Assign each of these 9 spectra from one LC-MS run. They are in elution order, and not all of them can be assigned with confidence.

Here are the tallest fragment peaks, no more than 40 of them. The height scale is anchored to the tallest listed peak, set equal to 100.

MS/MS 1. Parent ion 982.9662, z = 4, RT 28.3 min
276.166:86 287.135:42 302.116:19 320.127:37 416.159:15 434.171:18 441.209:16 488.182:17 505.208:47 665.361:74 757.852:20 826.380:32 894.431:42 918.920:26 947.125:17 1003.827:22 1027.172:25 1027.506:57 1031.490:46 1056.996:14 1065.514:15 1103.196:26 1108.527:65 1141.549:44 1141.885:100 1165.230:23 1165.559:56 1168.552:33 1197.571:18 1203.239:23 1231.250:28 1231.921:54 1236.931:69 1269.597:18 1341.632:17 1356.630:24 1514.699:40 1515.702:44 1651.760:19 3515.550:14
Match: AM(ox)TNAVEDAGIRPEEITYINAHGTSTHHNDLFETR picked at isotope +2
Confidence: 99%
Fragment annotation:
m/z 276.166: y2
m/z 287.135: int. TNA
m/z 302.116: b3-H2O
m/z 320.127: b3
m/z 416.159: b4-H2O
m/z 434.171: b4
m/z 441.209: b5-CH4SO
m/z 488.182: b5-NH3
m/z 505.208: b5
m/z 665.361: y5
m/z 757.852: y13²⁺
m/z 826.380: y14²⁺
m/z 894.431: y7
m/z 918.920: y16²⁺
m/z 1027.172: y27³⁺
m/z 1027.506: y27³⁺ iso1
m/z 1031.490: y8
m/z 1056.996: y18²⁺
m/z 1065.514: y28³⁺
m/z 1108.527: y29³⁺
m/z 1141.549: y30³⁺
m/z 1141.885: y30³⁺ iso1
m/z 1165.230: y31³⁺
m/z 1165.559: y31³⁺ iso1
m/z 1168.552: y9
m/z 1203.239: y32³⁺
m/z 1236.931: y33³⁺
m/z 1269.597: y10
m/z 1341.632: y23²⁺
m/z 1356.630: y11
m/z 1514.699: y13
m/z 1515.702: y13 iso1
m/z 1651.760: y14

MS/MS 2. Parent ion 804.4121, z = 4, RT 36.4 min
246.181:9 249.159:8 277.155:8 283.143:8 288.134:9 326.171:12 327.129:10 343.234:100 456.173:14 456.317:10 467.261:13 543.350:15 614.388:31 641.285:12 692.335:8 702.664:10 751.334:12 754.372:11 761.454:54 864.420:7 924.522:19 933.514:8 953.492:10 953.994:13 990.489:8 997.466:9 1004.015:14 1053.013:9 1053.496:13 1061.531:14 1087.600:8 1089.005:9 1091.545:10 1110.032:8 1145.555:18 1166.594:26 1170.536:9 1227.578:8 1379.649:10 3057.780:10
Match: IPDNEGKQPLDTPIREDGENAYFASLPVK picked at isotope +1
Confidence: 99%
Fragment annotation:
m/z 246.181: y2
m/z 326.171: b3
m/z 327.129: int. PDN
m/z 343.234: y3
m/z 456.173: int. PDNE
m/z 456.317: y4
m/z 543.350: y5
m/z 614.388: y6
m/z 641.285: int. PDNEGK
m/z 754.372: b7
m/z 761.454: y7
m/z 864.420: b8-H2O
m/z 924.522: y8
m/z 953.492: y17²⁺
m/z 953.994: y17²⁺ iso1
m/z 1004.015: y18²⁺
m/z 1053.013: b19²⁺
m/z 1061.531: y19²⁺
m/z 1110.032: b20²⁺
m/z 1145.555: b21²⁺
m/z 1166.594: y21²⁺
m/z 1379.649: b25²⁺

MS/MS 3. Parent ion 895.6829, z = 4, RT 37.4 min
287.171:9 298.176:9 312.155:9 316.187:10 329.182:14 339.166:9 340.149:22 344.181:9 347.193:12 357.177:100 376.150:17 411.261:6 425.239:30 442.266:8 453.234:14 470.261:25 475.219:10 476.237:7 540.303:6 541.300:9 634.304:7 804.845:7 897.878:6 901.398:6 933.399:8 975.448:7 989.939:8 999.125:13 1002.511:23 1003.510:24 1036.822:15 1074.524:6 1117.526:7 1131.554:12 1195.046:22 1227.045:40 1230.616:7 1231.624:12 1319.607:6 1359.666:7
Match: LNEILAANTGKPYDVIAADTERDYYM(ox)SAEEAK picked at isotope +2
Confidence: 75%
Other contenders: LNEILAAN(deam)TGKPYDVIAADTERDYYM(ox)SAEEAK picked at isotope +1 15%
Deamidation and a 13C precursor both add about 1 Da.
Fragment annotation for the first candidate:
m/z 287.171: int. TGK
m/z 329.182: a3
m/z 339.166: b3-H2O
m/z 340.149: b3-NH3
m/z 347.193: y3
m/z 357.177: b3
m/z 376.150: int. PYD
m/z 442.266: a4
m/z 453.234: b4-NH3
m/z 470.261: b4
m/z 475.219: int. PYDV
m/z 476.237: y4
m/z 634.304: y6
m/z 804.845: y13²⁺
m/z 897.878: y15²⁺
m/z 901.398: y16-CH4SO²⁺
m/z 933.399: y16²⁺
m/z 975.448: y26³⁺
m/z 989.939: y17²⁺
m/z 999.125: y27³⁺
m/z 1036.822: y28³⁺
m/z 1074.524: y29³⁺
m/z 1117.526: y30³⁺
m/z 1195.046: y21-CH4SO²⁺
m/z 1227.045: y21²⁺
m/z 1319.607: y23²⁺

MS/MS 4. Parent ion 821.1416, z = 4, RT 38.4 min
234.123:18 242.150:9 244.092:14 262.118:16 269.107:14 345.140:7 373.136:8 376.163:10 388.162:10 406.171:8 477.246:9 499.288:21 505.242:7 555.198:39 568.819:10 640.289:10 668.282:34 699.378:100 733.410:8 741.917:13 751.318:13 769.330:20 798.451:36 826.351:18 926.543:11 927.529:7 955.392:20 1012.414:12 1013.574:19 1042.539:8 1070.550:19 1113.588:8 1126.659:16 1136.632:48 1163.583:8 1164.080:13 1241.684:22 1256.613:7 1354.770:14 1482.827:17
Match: HMGDNLTGEGEGDDEQIQIDLSKVPANIER picked at isotope +1
Confidence: 99%
Fragment annotation:
m/z 242.150: int. QI
m/z 244.092: int. GEG
m/z 269.107: b2
m/z 345.140: int. TGEG
m/z 373.136: int. DEQ
m/z 376.163: b7-H2O²⁺
m/z 555.198: b5
m/z 640.289: a6
m/z 668.282: b6
m/z 699.378: y6
m/z 733.410: y13-NH3²⁺
m/z 741.917: y13²⁺
m/z 751.318: b7-H2O
m/z 769.330: b7
m/z 798.451: y7
m/z 826.351: b8
m/z 926.543: y8
m/z 955.392: b9
m/z 1012.414: b10
m/z 1013.574: y9
m/z 1070.550: y19²⁺
m/z 1126.659: y10
m/z 1163.583: y21²⁺
m/z 1164.080: y21²⁺ iso1
m/z 1241.684: y11
m/z 1256.613: y23²⁺
m/z 1354.770: y12
m/z 1482.827: y13

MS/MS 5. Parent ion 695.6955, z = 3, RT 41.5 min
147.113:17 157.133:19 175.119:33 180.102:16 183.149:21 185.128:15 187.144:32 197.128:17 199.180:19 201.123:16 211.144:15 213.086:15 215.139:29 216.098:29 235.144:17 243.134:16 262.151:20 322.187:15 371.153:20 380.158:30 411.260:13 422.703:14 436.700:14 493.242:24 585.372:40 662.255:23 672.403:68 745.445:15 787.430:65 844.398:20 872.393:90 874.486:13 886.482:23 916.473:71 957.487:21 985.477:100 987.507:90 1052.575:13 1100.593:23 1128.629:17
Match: ERC(cam)D(me)SPILIAEDSPLLSR
Confidence: 40%
Other contenders: ER(me)C(cam)DSPILIAEDSPLLSR 30%; E(me)RC(cam)DSPILIAEDSPLLSR 20%
Localization is not certain.
Fragment annotation for the first candidate:
m/z 157.133: int. IA-CO
m/z 175.119: y1
m/z 183.149: int. PI-CO
m/z 185.128: int. IA
m/z 201.123: int. LS
m/z 211.144: int. PI
m/z 262.151: y2
m/z 371.153: b6-H2O²⁺
m/z 380.158: b6²⁺
m/z 411.260: int. SPIL
m/z 436.700: b7²⁺
m/z 493.242: b8²⁺
m/z 585.372: y5
m/z 662.255: b5
m/z 672.403: y6
m/z 787.430: y7
m/z 844.398: a7
m/z 872.393: b7
m/z 916.473: y8
m/z 957.487: a8
m/z 985.477: b8
m/z 987.507: y9
m/z 1100.593: y10

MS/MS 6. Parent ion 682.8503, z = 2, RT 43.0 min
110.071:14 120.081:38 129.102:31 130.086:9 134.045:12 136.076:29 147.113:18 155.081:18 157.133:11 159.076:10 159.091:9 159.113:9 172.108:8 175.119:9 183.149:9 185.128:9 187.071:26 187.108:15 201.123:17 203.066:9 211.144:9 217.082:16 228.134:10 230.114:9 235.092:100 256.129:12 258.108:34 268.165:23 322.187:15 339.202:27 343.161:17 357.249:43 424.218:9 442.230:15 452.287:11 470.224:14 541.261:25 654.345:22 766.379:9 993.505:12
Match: ADALNLDYMPLK picked at isotope +1
Confidence: 99%
Fragment annotation:
m/z 129.102: y1-H2O
m/z 130.086: y1-NH3
m/z 136.076: immonium Y
m/z 147.113: y1
m/z 159.076: a2
m/z 187.071: b2
m/z 230.114: a3
m/z 258.108: b3
m/z 343.161: int. NLD
m/z 357.249: y3
m/z 766.379: y6
m/z 993.505: y8

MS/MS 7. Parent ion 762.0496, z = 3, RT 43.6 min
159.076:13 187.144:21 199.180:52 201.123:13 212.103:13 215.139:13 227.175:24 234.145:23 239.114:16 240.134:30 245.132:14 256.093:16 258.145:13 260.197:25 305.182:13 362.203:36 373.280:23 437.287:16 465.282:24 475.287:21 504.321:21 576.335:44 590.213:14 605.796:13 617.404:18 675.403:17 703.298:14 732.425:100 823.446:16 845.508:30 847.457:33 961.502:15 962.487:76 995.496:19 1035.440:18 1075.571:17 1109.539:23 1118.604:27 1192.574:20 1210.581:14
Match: ASVSGGYTN(deam)GGTIGSELGVTLGASK
Confidence: 90%
Fragment annotation:
m/z 159.076: b2
m/z 234.145: y2
m/z 240.134: b3-H2O
m/z 258.145: b3
m/z 305.182: y3
m/z 362.203: y4
m/z 475.287: y5
m/z 576.335: y6
m/z 675.403: y7
m/z 732.425: y8
m/z 845.508: y9
m/z 1035.440: b12-H2O
m/z 1118.604: y12

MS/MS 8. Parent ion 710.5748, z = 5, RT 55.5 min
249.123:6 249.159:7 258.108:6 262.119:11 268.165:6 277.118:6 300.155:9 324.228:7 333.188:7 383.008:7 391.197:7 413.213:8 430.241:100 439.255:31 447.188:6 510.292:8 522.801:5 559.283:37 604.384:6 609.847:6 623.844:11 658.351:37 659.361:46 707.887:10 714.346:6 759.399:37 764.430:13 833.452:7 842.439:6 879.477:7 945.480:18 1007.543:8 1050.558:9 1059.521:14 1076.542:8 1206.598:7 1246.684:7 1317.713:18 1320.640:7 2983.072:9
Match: IKYAKPDFSPVAPLLDAGELTNFNWTVEPGTR picked at isotope +2
Confidence: 90%
Fragment annotation:
m/z 258.108: int. AGE
m/z 262.119: int. NF
m/z 268.165: int. PVA
m/z 300.155: int. LDA
m/z 324.228: int. PLL
m/z 333.188: y3
m/z 413.213: y4-NH3
m/z 430.241: y4
m/z 439.255: int. PLLD
m/z 447.188: int. PDFS
m/z 510.292: int. PLLDA
m/z 559.283: y5
m/z 604.384: b5
m/z 623.844: b11²⁺
m/z 658.351: y6
m/z 659.361: b12²⁺
m/z 707.887: b13²⁺
m/z 759.399: y7
m/z 764.430: b14²⁺
m/z 945.480: y8
m/z 1050.558: b9
m/z 1059.521: y9
m/z 1206.598: y10
m/z 1246.684: b11
m/z 1317.713: b12
m/z 1320.640: y11

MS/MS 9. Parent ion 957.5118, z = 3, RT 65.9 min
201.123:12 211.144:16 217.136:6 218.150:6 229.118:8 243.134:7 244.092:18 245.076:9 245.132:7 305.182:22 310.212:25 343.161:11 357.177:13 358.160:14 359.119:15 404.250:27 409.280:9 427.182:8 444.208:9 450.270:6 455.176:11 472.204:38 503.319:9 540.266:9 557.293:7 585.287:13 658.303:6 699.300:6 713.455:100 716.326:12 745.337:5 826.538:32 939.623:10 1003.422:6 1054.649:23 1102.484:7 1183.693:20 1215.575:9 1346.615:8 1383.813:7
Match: LDNEIMIVDKDEASLEDLLPLVVSAK picked at isotope +1
Confidence: 99%
Fragment annotation:
m/z 201.123: a2
m/z 211.144: int. LP
m/z 217.136: int. IM-CO
m/z 218.150: y2
m/z 229.118: b2
m/z 243.134: int. EI
m/z 244.092: int. NE
m/z 245.076: int. DE
m/z 245.132: int. IM
m/z 305.182: y3
m/z 310.212: int. PLV
m/z 343.161: b3
m/z 357.177: int. NEI
m/z 358.160: int. LED
m/z 359.119: int. DNE
m/z 404.250: y4
m/z 409.280: int. PLVV
m/z 444.208: a4
m/z 455.176: b4-NH3
m/z 472.204: b4
m/z 503.319: y5
m/z 557.293: a5
m/z 585.287: b5
m/z 699.300: b6-NH3
m/z 713.455: y7
m/z 716.326: b6
m/z 826.538: y8
m/z 939.623: y9
m/z 1054.649: y10
m/z 1183.693: y11
m/z 1383.813: y13

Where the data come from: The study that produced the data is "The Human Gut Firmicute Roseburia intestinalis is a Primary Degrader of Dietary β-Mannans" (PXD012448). Derived from Roseburia intestinalis L1-82. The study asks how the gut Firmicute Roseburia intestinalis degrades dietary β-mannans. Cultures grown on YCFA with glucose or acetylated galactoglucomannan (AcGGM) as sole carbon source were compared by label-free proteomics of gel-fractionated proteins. Experimental condition: strain: L1-82; genome: PRJNA30005; medium: YCFA with 0.5% acetylated galactoglucomannan; time: mid-exponential phase. enzyme=trypsin. MS/MS on Q Exactive, fragmentation by HCD.